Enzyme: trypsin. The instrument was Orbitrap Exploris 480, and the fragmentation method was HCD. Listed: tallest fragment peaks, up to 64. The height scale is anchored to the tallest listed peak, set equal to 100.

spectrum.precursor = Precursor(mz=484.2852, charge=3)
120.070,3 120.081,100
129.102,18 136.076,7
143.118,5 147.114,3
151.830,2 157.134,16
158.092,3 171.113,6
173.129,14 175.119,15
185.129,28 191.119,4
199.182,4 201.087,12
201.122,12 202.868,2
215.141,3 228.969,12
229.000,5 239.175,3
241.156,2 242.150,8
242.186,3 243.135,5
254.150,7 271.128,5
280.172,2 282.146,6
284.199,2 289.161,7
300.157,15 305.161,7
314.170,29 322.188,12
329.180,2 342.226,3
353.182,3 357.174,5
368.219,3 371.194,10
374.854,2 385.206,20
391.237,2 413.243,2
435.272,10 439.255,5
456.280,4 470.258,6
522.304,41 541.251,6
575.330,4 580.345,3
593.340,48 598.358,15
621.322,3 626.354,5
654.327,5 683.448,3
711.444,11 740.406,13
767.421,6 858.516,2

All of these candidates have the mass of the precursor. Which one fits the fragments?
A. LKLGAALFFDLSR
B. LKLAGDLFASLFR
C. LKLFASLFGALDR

Select B (LKLAGDLFASLFR). b and y ions matched to peaks: 2 for A, 10 for B and 2 for C.

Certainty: 99%
Peak assignments:
175.119 y1
322.188 y2
435.272 y3
522.304 y4
593.340 y5
740.406 y6
242.186 b2
598.358 b6
711.444 b7
858.516 b8
158.092 y1-NH3
305.161 y2-NH3
575.330 y5-H2O
580.345 b6-H2O
683.448 a7
157.134 internal LA-CO
173.129 internal SL-CO
185.129 internal LA
201.122 internal SL
242.150 internal LAG
120.081 immonium F